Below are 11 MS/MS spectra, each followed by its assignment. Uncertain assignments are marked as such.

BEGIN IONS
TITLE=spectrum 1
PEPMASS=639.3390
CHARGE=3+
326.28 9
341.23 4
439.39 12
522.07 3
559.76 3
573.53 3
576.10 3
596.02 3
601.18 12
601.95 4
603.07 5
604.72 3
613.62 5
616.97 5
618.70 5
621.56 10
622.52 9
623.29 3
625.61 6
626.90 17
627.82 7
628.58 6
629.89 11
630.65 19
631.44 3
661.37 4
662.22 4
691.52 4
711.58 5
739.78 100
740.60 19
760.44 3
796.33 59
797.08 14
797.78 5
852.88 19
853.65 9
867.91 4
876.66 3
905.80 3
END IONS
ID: DPILGVTEAFLADSDPKK
Posterior probability: 90%
Lower-ranked matches: none
Calculated monoisotopic mass: 1914.9939 Da; Precursor error: +0.7 ppm; Matched intensity: 51%; Bond coverage: 6 of 17; Observed mass: 1914.995 Da
Marked peaks: 326.28 b3 | 439.39 b4 | 601.18 y17+++ | 661.37 y12++ | 739.78 y14++ | 760.44 y7 | 796.33 y15++ | 852.88 y16++

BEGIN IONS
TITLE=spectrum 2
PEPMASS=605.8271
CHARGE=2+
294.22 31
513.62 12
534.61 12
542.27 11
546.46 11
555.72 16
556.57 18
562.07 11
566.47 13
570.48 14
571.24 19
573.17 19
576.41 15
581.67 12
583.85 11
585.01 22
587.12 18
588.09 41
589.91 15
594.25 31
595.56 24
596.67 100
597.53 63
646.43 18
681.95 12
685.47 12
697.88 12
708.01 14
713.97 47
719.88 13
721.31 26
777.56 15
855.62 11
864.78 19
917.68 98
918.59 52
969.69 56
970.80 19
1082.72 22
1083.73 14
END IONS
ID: KINAVEFDFK
Posterior probability: 99%
Lower-ranked matches: none
Calculated monoisotopic mass: 1209.6394 Da; Precursor error: +0.2 ppm; Matched intensity: 44%; Bond coverage: 6 of 9; Observed mass: 1209.640 Da
Marked peaks: 294.22 y2 | 542.27 y9++ | 556.57 y4 | 596.67 precursor-H2O++ | 685.47 y5 | 855.62 y7 | 917.68 b8 | 918.59 b8 iso1 | 969.69 y8 | 970.80 y8 iso1 | 1082.72 y9 | 1083.73 y9 iso1

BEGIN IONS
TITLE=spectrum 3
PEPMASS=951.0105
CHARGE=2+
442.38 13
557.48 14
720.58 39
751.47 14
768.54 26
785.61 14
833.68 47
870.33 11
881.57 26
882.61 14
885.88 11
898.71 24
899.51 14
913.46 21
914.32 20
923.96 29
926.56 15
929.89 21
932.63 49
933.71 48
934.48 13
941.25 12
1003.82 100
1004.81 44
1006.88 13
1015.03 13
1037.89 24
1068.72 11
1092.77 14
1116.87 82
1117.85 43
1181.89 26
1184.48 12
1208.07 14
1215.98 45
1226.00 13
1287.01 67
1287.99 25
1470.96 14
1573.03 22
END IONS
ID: NSEGNIAVIGLLYDIGPR
Posterior probability: 99%
Lower-ranked matches: none
Calculated monoisotopic mass: 1900.0054 Da; Precursor error: +0.5 ppm; Matched intensity: 63%; Bond coverage: 9 of 17; Observed mass: 1900.006 Da
Marked peaks: 442.38 y4 | 557.48 y5 | 720.58 y6 | 768.54 b8-NH3 | 785.61 b8 | 833.68 y7 | 881.57 b9-NH3 | 882.61 b9-NH3 iso1 | 898.71 b9 | 1003.82 y9 | 1004.81 y9 iso1 | 1068.72 b11 | 1116.87 y10 | 1117.85 y10 iso1 | 1181.89 b12 | 1215.98 y11 | 1287.01 y12 | 1287.99 y12 iso1 | 1573.03 b15

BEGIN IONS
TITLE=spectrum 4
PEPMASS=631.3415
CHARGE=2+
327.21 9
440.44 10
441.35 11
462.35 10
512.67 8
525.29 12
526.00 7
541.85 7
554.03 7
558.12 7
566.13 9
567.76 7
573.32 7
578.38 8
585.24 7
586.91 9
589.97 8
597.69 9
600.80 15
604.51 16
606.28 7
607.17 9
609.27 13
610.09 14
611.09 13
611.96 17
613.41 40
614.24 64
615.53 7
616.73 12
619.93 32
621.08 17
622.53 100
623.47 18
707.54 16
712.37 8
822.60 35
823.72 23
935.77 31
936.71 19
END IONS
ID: GGVIIDSGTSVTR
Posterior probability: 90%
Lower-ranked matches: none
Calculated monoisotopic mass: 1260.6674 Da; Precursor error: +0.8 ppm; Matched intensity: 37%; Bond coverage: 4 of 12; Observed mass: 1260.668 Da
Marked peaks: 327.21 b4 | 440.44 b5 | 462.35 y4 | 622.53 precursor-H2O++ | 707.54 y7 | 822.60 y8 | 823.72 y8 iso1 | 935.77 y9 | 936.71 y9 iso1

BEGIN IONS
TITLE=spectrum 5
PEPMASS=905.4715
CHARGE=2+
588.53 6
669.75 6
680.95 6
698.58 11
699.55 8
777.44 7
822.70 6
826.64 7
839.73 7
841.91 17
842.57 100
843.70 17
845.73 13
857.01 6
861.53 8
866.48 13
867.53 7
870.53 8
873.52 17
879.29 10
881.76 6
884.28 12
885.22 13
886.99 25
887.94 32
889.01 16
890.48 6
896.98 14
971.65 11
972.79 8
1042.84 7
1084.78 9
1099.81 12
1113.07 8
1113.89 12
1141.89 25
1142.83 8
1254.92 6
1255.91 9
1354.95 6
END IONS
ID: KAGAEVIGISADTPESHK
Posterior probability: 90%
Lower-ranked matches: none
Calculated monoisotopic mass: 1808.9268 Da; Precursor error: +0.9 ppm; Matched intensity: 24%; Bond coverage: 6 of 17; From protein: thioredoxin-dependent peroxiredoxin (SELMODRAFT_105456, D8RQ35); Protein positions: 62-79; Observed mass: 1808.928 Da
Marked peaks: 669.75 b7 | 698.58 y6 | 822.70 b9-NH3 | 839.73 b9 | 841.91 y17++ | 866.48 y8-H2O | 971.65 y9 | 972.79 y9 iso1 | 1084.78 y10 | 1141.89 y11 | 1142.83 y11 iso1 | 1254.92 y12

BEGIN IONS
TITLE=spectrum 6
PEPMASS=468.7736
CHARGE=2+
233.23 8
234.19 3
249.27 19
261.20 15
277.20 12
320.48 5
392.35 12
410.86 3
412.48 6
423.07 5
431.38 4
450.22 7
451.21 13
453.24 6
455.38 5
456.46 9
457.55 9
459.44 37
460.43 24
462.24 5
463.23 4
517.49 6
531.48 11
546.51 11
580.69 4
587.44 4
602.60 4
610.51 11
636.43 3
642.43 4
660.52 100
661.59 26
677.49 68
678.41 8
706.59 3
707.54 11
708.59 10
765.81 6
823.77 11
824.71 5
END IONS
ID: LYEALLSK
Posterior probability: 98%
Lower-ranked matches: none
Calculated monoisotopic mass: 935.5328 Da; Precursor error: -0.1 ppm; Matched intensity: 34%; Bond coverage: 3 of 7; Observed mass: 935.533 Da
Marked peaks: 249.27 a2 | 277.20 b2 | 412.48 y7++ | 531.48 y5 | 642.43 y6-H2O | 660.52 y6 | 661.59 y6 iso1

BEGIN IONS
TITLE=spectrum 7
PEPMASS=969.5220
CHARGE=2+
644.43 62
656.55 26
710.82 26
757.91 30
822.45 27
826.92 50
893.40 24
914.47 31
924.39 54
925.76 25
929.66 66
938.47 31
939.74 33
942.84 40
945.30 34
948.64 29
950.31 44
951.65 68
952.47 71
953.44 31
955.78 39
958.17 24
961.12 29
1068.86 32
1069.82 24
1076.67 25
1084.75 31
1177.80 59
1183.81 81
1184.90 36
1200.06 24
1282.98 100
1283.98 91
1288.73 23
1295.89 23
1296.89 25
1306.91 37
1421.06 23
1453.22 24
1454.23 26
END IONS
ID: VGELSGIVDSDSGAHIILR
Posterior probability: 90%
Lower-ranked matches: none
Calculated monoisotopic mass: 1937.0218 Da; Precursor error: +3.9 ppm; Matched intensity: 28%; Bond coverage: 4 of 18; From protein: Peptidyl-prolyl cis-trans isomerase (SELMODRAFT_105619, D8RQS5); Protein positions: 103-121; Observed mass: 1937.029 Da
Marked peaks: 656.55 b7 | 1068.86 y10 | 1069.82 y10 iso1 | 1183.81 y11 | 1184.90 y11 iso1 | 1282.98 y12 | 1283.98 y12 iso1 | 1453.22 y14 | 1454.23 y14 iso1

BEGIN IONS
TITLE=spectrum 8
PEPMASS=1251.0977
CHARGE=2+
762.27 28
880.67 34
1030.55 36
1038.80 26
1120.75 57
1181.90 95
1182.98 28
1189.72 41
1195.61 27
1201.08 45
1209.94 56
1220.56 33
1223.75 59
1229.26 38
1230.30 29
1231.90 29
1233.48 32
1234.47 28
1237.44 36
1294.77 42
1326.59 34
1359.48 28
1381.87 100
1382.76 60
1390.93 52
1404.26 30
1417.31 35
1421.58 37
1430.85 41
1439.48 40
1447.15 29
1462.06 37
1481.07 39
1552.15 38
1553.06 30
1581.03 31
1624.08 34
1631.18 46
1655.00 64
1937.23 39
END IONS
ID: LADEGFTSEAVEASMNTIEFALR
Posterior probability: 60%
Lower-ranked matches: none
Observed mass: 2500.181 Da
Marked peaks: 1120.75 b11 | 1181.90 y10 | 1182.98 y10 iso1 | 1231.90 b12-H2O | 1381.87 y12 | 1382.76 y12 iso1 | 1481.07 y13 | 1552.15 y14 | 1553.06 y14 iso1

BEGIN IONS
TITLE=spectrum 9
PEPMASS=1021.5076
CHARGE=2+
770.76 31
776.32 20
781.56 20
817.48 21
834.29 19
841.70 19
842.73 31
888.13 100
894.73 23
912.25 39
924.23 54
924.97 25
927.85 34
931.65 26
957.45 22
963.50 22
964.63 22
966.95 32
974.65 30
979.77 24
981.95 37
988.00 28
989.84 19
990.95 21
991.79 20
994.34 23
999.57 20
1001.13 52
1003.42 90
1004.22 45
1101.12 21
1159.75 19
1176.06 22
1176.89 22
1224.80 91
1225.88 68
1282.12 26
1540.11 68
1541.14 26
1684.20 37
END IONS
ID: TSAVGSPVM[Oxidation]ETSVLELDYK
Posterior probability: 60%
Lower-ranked matches: none
Observed mass: 2041.001 Da
Marked peaks: 770.76 y13++ | 842.73 y15++ | 927.85 y17++ | 966.95 y8 | 1540.11 y13 | 1541.14 y13 iso1 | 1684.20 y15

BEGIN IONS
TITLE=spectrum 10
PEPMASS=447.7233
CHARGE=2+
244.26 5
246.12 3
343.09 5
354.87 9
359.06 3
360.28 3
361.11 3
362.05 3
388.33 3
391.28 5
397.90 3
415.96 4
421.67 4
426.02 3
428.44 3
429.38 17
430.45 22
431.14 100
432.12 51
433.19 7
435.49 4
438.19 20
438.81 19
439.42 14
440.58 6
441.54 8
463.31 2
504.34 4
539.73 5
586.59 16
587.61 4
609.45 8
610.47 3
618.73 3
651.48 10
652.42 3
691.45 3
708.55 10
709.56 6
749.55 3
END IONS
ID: GEVM[Oxidation]AFPK
Posterior probability: 99%
Lower-ranked matches: none
Calculated monoisotopic mass: 893.4317 Da; Precursor error: +0.4 ppm; Matched intensity: 21%; Bond coverage: 4 of 7; Observed mass: 893.432 Da
Marked peaks: 244.26 y2 | 354.87 y6++ | 391.28 y3 | 438.81 precursor-H2O++ | 504.34 b5 | 609.45 y5 | 610.47 y5 iso1 | 651.48 b6 | 652.42 b6 iso1 | 691.45 y6-NH3 | 708.55 y6 | 709.56 y6 iso1

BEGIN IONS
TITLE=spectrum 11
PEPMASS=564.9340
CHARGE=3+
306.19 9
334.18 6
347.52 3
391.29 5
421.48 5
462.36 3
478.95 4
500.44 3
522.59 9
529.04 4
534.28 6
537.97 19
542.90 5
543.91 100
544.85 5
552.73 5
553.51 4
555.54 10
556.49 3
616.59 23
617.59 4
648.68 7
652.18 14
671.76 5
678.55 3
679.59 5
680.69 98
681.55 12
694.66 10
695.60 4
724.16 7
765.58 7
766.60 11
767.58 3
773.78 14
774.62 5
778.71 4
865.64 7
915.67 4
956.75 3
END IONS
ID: M[Oxidation]WGAFQDM[Oxidation]PHLLSK
Posterior probability: 99%
Lower-ranked matches: none
Calculated monoisotopic mass: 1691.7800 Da; Precursor error: +0.1 ppm; Matched intensity: 46%; Bond coverage: 8 of 13; From protein: Bet v I/Major latex protein domain-containing protein (SELMODRAFT_427605, D8T054); Protein positions: 18-31; Observed mass: 1691.780 Da
Marked peaks: 306.19 a2 | 334.18 b2 | 347.52 y3 | 391.29 b3 | 421.48 y7++ | 462.36 b4 | 478.95 y8++ | 500.44 b8++ | 542.90 y9++ | 616.59 y10++ | 652.18 y11++ | 680.69 y12++ | 694.66 y6 | 695.60 y6 iso1 | 773.78 y13++ or b13++ | 956.75 y8

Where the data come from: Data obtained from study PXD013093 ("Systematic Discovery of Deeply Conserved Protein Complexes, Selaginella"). Species: Selaginella moellendorffii. The digestion used trypsin. MS instrument: Orbitrap Fusion Lumos. Fragment m/z values are accurate only to about 0.5.